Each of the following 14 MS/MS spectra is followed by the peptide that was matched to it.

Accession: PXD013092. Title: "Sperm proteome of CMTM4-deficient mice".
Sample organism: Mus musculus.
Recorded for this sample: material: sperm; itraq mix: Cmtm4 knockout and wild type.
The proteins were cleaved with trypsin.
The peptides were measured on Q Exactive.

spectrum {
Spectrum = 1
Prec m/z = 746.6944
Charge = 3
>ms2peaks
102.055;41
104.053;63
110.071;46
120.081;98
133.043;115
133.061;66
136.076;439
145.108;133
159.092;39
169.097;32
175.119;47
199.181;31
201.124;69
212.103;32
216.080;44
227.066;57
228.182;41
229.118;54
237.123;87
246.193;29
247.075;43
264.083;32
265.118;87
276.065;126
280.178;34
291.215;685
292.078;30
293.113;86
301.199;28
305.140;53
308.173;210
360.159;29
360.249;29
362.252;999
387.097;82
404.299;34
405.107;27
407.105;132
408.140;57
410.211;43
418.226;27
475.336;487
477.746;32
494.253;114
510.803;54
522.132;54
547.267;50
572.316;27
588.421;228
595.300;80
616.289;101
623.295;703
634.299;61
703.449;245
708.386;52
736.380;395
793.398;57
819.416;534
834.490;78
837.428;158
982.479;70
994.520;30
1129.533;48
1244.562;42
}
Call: (+144.10)-YWELTYEDC(+57.02)MDLLAK(+144.10) (0.99)
Matched intensity: 86%
Protein's organism: Mus musculus
Peak labels: [(362.25, "y_2"), (623.30, "b_3"), (291.22, "y_1"), (819.42, "b_5-H2O"), (475.34, "y_3"), (136.08, "imm(Y)"), (736.38, "b_4"), (703.45, "y_5"), (588.42, "y_4"), (308.17, "b_1"), (837.43, "b_5"), (145.11, "tag ion"), (407.11, "internal DC(+57.02)M"), (276.07, "internal DC(+57.02)"), (133.04, "imm(C(cam))"), (494.25, "b_2"), (237.12, "internal TY-CO"), (265.12, "internal TY"), (293.11, "internal YE"), (387.10, "internal EDC(+57.02)-H2O"), (595.30, "a_3"), (834.49, "y_6"), (982.48, "b_6-H2O"), (201.12, "internal DL-CO"), (104.05, "imm(M)"), (408.14, "internal YED"), (229.12, "internal DL"), (522.13, "internal DC(+57.02)MD"), (708.39, "a_4"), (1129.53, "b_7"), (247.08, "internal MD"), (1244.56, "b_8"), (102.06, "imm(E)"), (159.09, "imm(W)"), (280.18, "a_1"), (264.08, "internal C(+57.02)M-CO"), (292.08, "internal C(+57.02)M"), (994.52, "y_7"), (360.16, "internal MDL"), (405.11, "internal EDC(+57.02)")]

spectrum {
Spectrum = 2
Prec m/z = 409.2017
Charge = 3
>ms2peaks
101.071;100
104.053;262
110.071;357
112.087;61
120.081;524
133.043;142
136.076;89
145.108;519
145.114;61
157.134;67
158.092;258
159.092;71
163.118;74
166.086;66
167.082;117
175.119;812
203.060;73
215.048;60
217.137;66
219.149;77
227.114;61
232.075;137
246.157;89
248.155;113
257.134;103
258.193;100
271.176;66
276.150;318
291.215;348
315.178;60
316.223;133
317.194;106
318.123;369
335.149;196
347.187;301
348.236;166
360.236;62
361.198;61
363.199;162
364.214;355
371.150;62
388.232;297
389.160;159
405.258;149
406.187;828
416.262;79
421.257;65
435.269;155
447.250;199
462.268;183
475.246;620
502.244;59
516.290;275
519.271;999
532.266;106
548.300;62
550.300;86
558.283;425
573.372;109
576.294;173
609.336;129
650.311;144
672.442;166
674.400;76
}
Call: (+144.10)-MAQTMLAC(+57.02)R (0.99)
Matched intensity: 57%
Protein's organism: Mus musculus
Peak labels: [(519.27, "y_4"), (406.19, "y_3"), (175.12, "y_1"), (475.25, "b_3"), (145.11, "tag ion"), (558.28, "b_4-H2O"), (318.12, "y_2-NH3"), (276.15, "b_1"), (347.19, "b_2"), (104.05, "imm(M)"), (158.09, "y_1-NH3"), (447.25, "a_3"), (335.15, "y_2"), (576.29, "b_4"), (389.16, "y_3-NH3"), (650.31, "y_5"), (133.04, "imm(C(cam))"), (232.08, "internal AC(+57.02)"), (248.16, "a_1"), (101.07, "imm(Q)"), (548.30, "a_4"), (112.09, "imm(R-NH3)"), (502.24, "y_4-NH3")]

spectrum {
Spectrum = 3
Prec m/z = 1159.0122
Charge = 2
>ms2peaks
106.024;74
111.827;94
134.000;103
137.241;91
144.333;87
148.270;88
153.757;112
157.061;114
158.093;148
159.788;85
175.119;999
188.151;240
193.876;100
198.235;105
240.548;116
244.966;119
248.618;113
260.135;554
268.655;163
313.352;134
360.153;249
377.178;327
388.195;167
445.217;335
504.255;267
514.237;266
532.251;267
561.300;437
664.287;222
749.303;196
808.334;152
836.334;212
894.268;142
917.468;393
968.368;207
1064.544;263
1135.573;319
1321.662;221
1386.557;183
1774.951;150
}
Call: (+144.10)-DQGSC(+57.02)GSC(+57.02)WAFGAVEAISDR (0.99)
Matched intensity: 67%
Protein's organism: Mus musculus
Peak labels: [(175.12, "y_1"), (260.14, "b_1"), (561.30, "y_5"), (917.47, "y_9"), (445.22, "b_3"), (377.18, "y_3"), (1135.57, "y_11"), (504.26, "a_4"), (532.25, "b_4"), (514.24, "b_4-H2O"), (1064.54, "y_10"), (360.15, "y_3-NH3"), (1321.66, "y_12"), (836.33, "b_7"), (749.30, "b_6"), (388.20, "b_2"), (808.33, "a_7"), (158.09, "y_1-NH3")]

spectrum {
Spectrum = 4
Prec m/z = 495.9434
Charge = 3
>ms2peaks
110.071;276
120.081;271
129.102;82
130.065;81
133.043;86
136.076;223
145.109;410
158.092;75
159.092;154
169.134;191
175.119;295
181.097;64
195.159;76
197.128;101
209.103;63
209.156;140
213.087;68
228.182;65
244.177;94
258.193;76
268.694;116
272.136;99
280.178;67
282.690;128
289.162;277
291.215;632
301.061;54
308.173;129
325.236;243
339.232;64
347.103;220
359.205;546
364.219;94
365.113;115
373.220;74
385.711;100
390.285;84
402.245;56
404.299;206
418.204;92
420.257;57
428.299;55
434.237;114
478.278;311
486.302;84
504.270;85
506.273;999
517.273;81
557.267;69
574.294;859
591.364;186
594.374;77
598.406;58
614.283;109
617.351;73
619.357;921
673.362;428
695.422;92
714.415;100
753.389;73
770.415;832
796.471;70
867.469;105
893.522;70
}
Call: (+144.10)-VDFLPPVGVENR (0.99)
Matched intensity: 62%
Peak labels: [(506.27, "b_3"), (619.36, "b_4"), (574.29, "y_5"), (770.42, "y_7"), (359.21, "b_2"), (673.36, "y_6"), (145.11, "tag ion"), (478.28, "a_3"), (175.12, "y_1"), (289.16, "y_2"), (120.08, "imm(F)"), (169.13, "internal PV-CO"), (591.36, "a_4"), (434.24, "y_8²⁺"), (867.47, "y_8"), (197.13, "internal PV"), (385.71, "y_7²⁺"), (272.14, "y_2-NH3"), (244.18, "b_1"), (418.20, "y_3"), (517.27, "y_4"), (158.09, "y_1-NH3"), (753.39, "y_7-NH3"), (557.27, "y_5-NH3")]

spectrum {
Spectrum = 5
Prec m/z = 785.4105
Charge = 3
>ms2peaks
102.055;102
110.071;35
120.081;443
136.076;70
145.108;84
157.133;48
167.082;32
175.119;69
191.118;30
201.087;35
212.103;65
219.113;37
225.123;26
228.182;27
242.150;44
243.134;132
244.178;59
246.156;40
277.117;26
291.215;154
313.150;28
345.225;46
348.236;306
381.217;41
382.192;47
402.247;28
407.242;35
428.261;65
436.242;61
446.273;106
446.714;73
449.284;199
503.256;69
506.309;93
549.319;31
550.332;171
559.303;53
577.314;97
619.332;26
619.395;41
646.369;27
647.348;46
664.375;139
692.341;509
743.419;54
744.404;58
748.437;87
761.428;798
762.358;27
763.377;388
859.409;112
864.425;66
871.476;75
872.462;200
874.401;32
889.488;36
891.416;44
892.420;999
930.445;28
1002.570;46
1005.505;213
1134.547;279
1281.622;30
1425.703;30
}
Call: (+144.10)-VTTMDAELEFAIQPNTTGK(+144.10) (0.99)
Matched intensity: 85%
Peak labels: [(892.42, "b_7"), (761.43, "y_6"), (692.34, "b_5"), (120.08, "imm(F)"), (763.38, "b_6"), (348.24, "y_2"), (1134.55, "b_9"), (1005.51, "b_8"), (872.46, "y_7-NH3"), (449.28, "y_3"), (550.33, "y_4"), (291.22, "y_1"), (664.38, "y_5"), (243.13, "internal EL"), (446.27, "b_3"), (102.06, "imm(E)"), (577.31, "b_4"), (145.11, "tag ion"), (871.48, "y_7-H2O"), (864.43, "a_7"), (428.26, "b_3-H2O"), (212.10, "internal PN"), (436.24, "y_7-H2O²⁺"), (244.18, "b_1"), (744.40, "y_6-NH3"), (743.42, "y_6-H2O"), (559.30, "b_4-H2O"), (345.23, "b_2"), (1002.57, "y_8"), (647.35, "y_5-NH3"), (242.15, "internal IQ"), (381.22, "y_6²⁺"), (219.11, "internal FA"), (889.49, "y_7"), (201.09, "internal AE"), (549.32, "a_4"), (191.12, "internal FA-CO"), (1281.62, "b_10"), (313.15, "internal PNT"), (646.37, "y_5-H2O"), (225.12, "internal EL-H2O"), (277.12, "internal EF")]

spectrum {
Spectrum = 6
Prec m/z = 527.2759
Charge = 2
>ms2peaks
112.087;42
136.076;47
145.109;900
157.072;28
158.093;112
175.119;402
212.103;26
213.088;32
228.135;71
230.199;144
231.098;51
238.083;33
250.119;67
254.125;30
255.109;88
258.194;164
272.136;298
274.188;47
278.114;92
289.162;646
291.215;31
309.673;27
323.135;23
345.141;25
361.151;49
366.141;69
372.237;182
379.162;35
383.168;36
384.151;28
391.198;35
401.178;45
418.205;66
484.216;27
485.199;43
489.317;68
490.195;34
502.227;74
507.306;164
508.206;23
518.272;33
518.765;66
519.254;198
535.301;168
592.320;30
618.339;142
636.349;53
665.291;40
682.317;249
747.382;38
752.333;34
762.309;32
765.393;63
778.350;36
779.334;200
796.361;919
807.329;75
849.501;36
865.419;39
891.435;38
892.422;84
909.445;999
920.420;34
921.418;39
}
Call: (+144.10)-INYTENR (0.99)
Matched intensity: 73%
Peak labels: [(796.36, "y_6"), (145.11, "tag ion"), (289.16, "y_2"), (175.12, "y_1"), (272.14, "y_2-NH3"), (682.32, "y_5"), (779.33, "y_6-NH3"), (519.25, "y_4"), (372.24, "b_2"), (535.30, "b_3"), (258.19, "b_1"), (507.31, "a_3"), (230.20, "a_1"), (618.34, "b_4-H2O"), (158.09, "y_1-NH3"), (278.11, "internal NY"), (502.23, "y_4-NH3"), (250.12, "internal NY-CO"), (518.77, "precursor-NH3²⁺"), (418.21, "y_3"), (765.39, "b_5"), (636.35, "b_4"), (231.10, "internal TE"), (361.15, "internal NYT-H2O"), (136.08, "imm(Y)"), (401.18, "y_3-NH3"), (112.09, "imm(R-NH3)"), (665.29, "y_5-NH3"), (747.38, "b_5-H2O"), (778.35, "y_6-H2O"), (379.16, "internal NYT"), (518.27, "precursor-H2O²⁺"), (213.09, "internal TE-H2O"), (345.14, "internal TEN"), (508.21, "internal NYTE")]

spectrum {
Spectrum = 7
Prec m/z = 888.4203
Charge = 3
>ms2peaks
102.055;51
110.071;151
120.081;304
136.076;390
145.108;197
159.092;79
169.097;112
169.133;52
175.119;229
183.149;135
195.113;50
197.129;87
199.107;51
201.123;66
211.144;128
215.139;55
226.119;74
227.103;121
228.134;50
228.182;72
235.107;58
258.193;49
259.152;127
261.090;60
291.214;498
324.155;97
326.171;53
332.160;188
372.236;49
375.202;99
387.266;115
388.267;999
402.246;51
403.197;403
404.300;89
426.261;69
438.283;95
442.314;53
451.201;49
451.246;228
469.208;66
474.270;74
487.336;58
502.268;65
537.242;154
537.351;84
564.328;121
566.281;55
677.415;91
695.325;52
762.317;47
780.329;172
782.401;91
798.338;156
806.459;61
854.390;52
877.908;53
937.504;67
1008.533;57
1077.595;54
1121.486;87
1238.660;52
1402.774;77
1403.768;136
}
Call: (+144.10)-GYGDSSSPPEIEEYAMELLC(+57.02)K(+144.10) (0.99)
Matched intensity: 32%
Protein's organism: Mus musculus
Peak labels: [(291.21, "y_1"), (136.08, "imm(Y)"), (451.25, "y_2"), (145.11, "tag ion"), (780.33, "b_7-H2O"), (798.34, "b_7"), (537.24, "b_4"), (564.33, "y_3"), (324.16, "internal PPE"), (677.42, "y_4"), (1121.49, "b_10"), (937.50, "y_6"), (806.46, "y_5"), (1008.53, "y_7"), (566.28, "internal PPEIE"), (695.33, "internal PPEIEE"), (102.06, "imm(E)")]

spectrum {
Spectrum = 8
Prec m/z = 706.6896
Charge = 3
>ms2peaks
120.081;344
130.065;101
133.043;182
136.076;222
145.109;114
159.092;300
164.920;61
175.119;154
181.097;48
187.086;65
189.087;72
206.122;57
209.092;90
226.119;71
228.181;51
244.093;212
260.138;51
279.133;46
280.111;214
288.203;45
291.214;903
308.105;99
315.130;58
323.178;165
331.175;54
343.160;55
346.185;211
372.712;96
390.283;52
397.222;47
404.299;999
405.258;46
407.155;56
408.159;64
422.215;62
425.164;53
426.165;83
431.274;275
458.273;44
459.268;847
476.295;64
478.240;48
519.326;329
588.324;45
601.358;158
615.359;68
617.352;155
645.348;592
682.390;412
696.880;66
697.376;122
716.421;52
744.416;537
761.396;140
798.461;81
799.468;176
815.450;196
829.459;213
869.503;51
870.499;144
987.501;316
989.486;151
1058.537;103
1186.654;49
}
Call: (+144.10)-SNIWVAGDAAC(+57.02)FYDIK(+144.10) (0.99)
Matched intensity: 74%
Peak labels: [(404.30, "y_2"), (291.21, "y_1"), (459.27, "b_3"), (645.35, "b_4"), (744.42, "b_5"), (682.39, "y_4"), (120.08, "imm(F)"), (519.33, "y_3"), (987.50, "b_8"), (159.09, "imm(W)"), (431.27, "a_3"), (136.08, "imm(Y)"), (280.11, "internal C(+57.02)F-CO"), (829.46, "y_5"), (244.09, "internal AGD"), (346.19, "b_2"), (815.45, "b_6"), (133.04, "imm(C(cam))"), (617.35, "a_4"), (989.49, "y_6"), (145.11, "tag ion"), (1058.54, "b_9"), (308.11, "internal C(+57.02)F"), (426.17, "internal FYD"), (315.13, "internal AGDA"), (343.16, "internal VAGD"), (716.42, "a_5")]

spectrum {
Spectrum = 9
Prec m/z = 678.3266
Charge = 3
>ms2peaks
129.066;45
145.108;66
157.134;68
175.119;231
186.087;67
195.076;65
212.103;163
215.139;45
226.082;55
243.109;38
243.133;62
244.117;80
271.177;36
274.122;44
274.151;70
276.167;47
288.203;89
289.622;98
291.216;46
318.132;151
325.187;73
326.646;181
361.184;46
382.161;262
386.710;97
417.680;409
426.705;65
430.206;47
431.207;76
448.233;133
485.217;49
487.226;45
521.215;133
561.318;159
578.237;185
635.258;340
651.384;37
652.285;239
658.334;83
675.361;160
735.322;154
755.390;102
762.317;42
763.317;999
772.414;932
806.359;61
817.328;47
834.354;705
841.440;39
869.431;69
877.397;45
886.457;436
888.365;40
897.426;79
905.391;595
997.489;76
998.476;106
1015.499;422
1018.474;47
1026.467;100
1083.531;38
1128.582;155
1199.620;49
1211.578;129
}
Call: (+144.10)-ESC(+57.02)GGQAAIENPNLC(+57.02)LR (0.99)
Matched intensity: 76%
Protein's organism: Mus musculus
Peak labels: [(763.32, "b_6"), (772.41, "y_6"), (834.35, "b_7"), (905.39, "b_8"), (886.46, "y_7"), (1015.50, "y_8"), (635.26, "b_5"), (175.12, "y_1"), (578.24, "b_4"), (212.10, "internal NP"), (675.36, "y_5"), (561.32, "y_4"), (1128.58, "y_9"), (735.32, "a_6"), (521.22, "b_3"), (448.23, "y_3"), (998.48, "y_8-NH3"), (755.39, "y_6-NH3"), (386.71, "y_6²⁺"), (288.20, "y_2"), (658.33, "y_5-NH3"), (431.21, "y_3-NH3"), (997.49, "y_8-H2O"), (325.19, "internal PNL"), (274.15, "b_1"), (869.43, "y_7-NH3"), (186.09, "internal GQ"), (145.11, "tag ion"), (243.13, "internal IE"), (806.36, "a_7"), (485.22, "internal PNLC(+57.02)"), (1199.62, "y_10"), (1018.47, "b_9"), (817.33, "b_7-NH3"), (361.18, "b_2"), (877.40, "a_8"), (215.14, "internal IE-CO"), (274.12, "internal LC(+57.02)"), (888.37, "b_8-NH3"), (243.11, "internal GGQ"), (271.18, "y_2-NH3")]

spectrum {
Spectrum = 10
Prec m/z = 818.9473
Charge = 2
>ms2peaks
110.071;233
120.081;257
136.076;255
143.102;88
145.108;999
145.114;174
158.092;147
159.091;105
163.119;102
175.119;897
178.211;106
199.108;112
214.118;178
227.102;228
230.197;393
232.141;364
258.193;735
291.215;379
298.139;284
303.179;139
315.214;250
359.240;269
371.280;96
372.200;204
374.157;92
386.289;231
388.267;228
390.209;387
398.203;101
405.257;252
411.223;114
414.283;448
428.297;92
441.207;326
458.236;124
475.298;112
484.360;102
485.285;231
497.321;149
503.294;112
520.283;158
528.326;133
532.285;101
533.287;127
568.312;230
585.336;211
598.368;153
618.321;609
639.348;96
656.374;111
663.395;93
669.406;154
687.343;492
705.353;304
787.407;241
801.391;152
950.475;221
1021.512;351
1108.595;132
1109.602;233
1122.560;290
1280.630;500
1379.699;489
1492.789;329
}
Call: (+144.10)-IVGTTAYMAPEALR (0.99)
Matched intensity: 52%
Protein's organism: Mus musculus
Peak labels: [(145.11, "tag ion"), (175.12, "y_1"), (258.19, "b_1"), (1280.63, "y_12"), (1379.70, "y_13"), (414.28, "b_3"), (230.20, "a_1"), (1021.51, "y_9"), (1122.56, "y_10"), (298.14, "internal APE"), (359.24, "y_3"), (136.08, "imm(Y)"), (787.41, "y_7"), (386.29, "a_3"), (568.31, "y_5-NH3"), (227.10, "internal PE"), (950.48, "y_8"), (585.34, "y_5"), (669.41, "b_6-H2O"), (598.37, "b_5-H2O"), (497.32, "b_4-H2O"), (158.09, "y_1-NH3"), (411.22, "internal PEAL"), (199.11, "internal PE-CO"), (656.37, "y_6"), (639.35, "y_6-NH3")]

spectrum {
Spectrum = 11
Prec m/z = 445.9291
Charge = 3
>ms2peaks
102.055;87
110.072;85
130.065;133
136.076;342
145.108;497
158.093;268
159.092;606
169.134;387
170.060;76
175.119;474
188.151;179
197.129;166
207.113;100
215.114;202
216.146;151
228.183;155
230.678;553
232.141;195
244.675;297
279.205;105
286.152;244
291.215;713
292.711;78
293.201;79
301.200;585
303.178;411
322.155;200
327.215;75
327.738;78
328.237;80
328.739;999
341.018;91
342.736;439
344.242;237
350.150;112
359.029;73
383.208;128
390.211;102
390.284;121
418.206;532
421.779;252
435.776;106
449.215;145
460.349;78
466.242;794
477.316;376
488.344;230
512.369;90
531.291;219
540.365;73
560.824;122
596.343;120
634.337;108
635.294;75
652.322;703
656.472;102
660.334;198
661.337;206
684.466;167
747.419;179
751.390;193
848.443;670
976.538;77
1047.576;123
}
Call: (+144.10)-AK(+144.10)PVWYAGR (0.99)
Matched intensity: 55%
Protein's organism: Mus musculus
Peak labels: [(466.24, "y_4"), (652.32, "y_5"), (848.44, "y_7"), (159.09, "imm(W)"), (145.11, "tag ion"), (175.12, "y_1"), (342.74, "b_4²⁺"), (303.18, "y_3"), (169.13, "internal PV-CO"), (136.08, "imm(Y)"), (244.68, "b_2²⁺"), (158.09, "y_1-NH3"), (286.15, "y_3-NH3"), (488.34, "b_2"), (215.11, "y_2-NH3"), (322.16, "internal WY-CO"), (232.14, "y_2"), (751.39, "y_6"), (188.15, "a_1"), (684.47, "b_4"), (197.13, "internal PV"), (216.15, "b_1"), (449.22, "y_4-NH3"), (383.21, "internal PVW"), (560.82, "y_8²⁺"), (350.15, "internal WY"), (435.78, "b_5²⁺"), (656.47, "a_4"), (293.20, "b_3²⁺"), (460.35, "a_2"), (635.29, "y_5-NH3")]

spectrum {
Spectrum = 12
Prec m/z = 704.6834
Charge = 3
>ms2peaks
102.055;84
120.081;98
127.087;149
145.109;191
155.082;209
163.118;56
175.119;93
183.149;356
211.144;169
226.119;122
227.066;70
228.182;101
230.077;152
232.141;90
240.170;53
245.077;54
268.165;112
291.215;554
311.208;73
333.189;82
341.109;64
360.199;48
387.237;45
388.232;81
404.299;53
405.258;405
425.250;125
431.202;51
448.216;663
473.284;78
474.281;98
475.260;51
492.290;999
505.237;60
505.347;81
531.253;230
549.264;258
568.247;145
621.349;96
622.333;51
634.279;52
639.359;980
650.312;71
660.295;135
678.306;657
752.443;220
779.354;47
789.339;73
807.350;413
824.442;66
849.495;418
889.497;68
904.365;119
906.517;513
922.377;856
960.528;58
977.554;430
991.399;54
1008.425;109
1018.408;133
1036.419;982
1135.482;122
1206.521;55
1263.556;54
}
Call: (+144.10)-STDTEEDNVAGPLFSNK(+144.10) (0.99)
Matched intensity: 91%
Protein's organism: Mus musculus
Peak labels: [(492.29, "y_3"), (1036.42, "b_8"), (639.36, "y_4"), (922.38, "b_7"), (448.22, "b_3"), (678.31, "b_5"), (291.22, "y_1"), (906.52, "y_7"), (977.55, "y_8"), (849.50, "y_6"), (807.35, "b_6"), (405.26, "y_2"), (183.15, "internal PL-CO"), (549.26, "b_4"), (531.25, "b_4-H2O"), (752.44, "y_5"), (155.08, "internal GP"), (145.11, "tag ion"), (211.14, "internal PL"), (230.08, "internal DN"), (127.09, "internal GP-CO"), (660.30, "b_5-H2O"), (1018.41, "b_8-H2O"), (425.25, "y_6²⁺"), (226.12, "internal AGP"), (1135.48, "b_9"), (904.37, "b_7-H2O"), (268.17, "internal GPL"), (1008.43, "a_8"), (474.28, "y_3-H2O"), (120.08, "imm(F)"), (621.35, "y_4-H2O"), (232.14, "b_1"), (102.06, "imm(E)"), (333.19, "b_2"), (388.23, "y_2-NH3"), (789.34, "b_6-H2O"), (650.31, "a_5"), (227.07, "internal ED-H2O"), (889.50, "y_7-NH3"), (960.53, "y_8-NH3"), (1206.52, "b_10"), (245.08, "internal ED"), (1263.56, "b_11"), (475.26, "y_3-NH3"), (622.33, "y_4-NH3"), (779.35, "a_6")]

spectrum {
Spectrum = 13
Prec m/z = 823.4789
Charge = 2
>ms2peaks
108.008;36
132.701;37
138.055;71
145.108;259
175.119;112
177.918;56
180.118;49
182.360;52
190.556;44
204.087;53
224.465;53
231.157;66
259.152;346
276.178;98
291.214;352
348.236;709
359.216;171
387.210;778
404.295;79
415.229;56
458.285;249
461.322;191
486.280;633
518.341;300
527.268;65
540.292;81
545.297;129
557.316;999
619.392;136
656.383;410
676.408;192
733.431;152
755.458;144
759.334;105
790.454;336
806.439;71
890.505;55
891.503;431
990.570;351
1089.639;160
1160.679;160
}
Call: (+144.10)-NQVAVVTGGGTGIGK(+144.10) (0.99)
Matched intensity: 86%
Protein's organism: Mus musculus
Peak labels: [(557.32, "b_4"), (387.21, "b_2"), (348.24, "y_2"), (486.28, "b_3"), (891.50, "y_9"), (656.38, "b_5"), (291.21, "y_1"), (990.57, "y_10"), (259.15, "b_1"), (790.45, "y_8"), (518.34, "y_4"), (145.11, "tag ion"), (458.29, "a_3"), (676.41, "y_6"), (461.32, "y_3"), (359.22, "a_2"), (1160.68, "y_12"), (1089.64, "y_11"), (733.43, "y_7"), (755.46, "b_6"), (619.39, "y_5"), (540.29, "b_4-NH3"), (231.16, "a_1")]

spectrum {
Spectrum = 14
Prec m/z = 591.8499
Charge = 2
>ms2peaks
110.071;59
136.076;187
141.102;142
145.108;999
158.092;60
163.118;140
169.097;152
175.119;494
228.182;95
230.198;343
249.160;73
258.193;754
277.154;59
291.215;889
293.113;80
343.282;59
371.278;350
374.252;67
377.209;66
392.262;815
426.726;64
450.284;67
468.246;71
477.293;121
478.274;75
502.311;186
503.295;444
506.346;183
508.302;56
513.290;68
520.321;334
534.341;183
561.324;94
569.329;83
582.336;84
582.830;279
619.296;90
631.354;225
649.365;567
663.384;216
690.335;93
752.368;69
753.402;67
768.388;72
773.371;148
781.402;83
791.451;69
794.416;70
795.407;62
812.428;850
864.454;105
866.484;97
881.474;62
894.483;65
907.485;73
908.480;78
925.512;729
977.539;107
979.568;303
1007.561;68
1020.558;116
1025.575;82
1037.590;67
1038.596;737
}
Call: (+144.10)-LLYEQTK(+144.10) (0.99)
Matched intensity: 64%
Protein's organism: Mus musculus
Peak labels: [(145.11, "tag ion"), (291.22, "y_1"), (812.43, "y_5"), (392.26, "y_2"), (258.19, "b_1"), (925.51, "y_6"), (649.37, "y_4"), (503.30, "y_3-NH3"), (371.28, "b_2"), (230.20, "a_1"), (520.32, "y_3"), (631.35, "y_4-H2O"), (663.38, "b_4"), (136.08, "imm(Y)"), (502.31, "y_3-H2O"), (506.35, "a_3"), (534.34, "b_3"), (293.11, "internal YE"), (908.48, "y_6-NH3"), (249.16, "internal LY-CO"), (794.42, "y_5-H2O"), (374.25, "y_2-H2O"), (795.41, "y_5-NH3"), (343.28, "a_2"), (277.15, "internal LY")]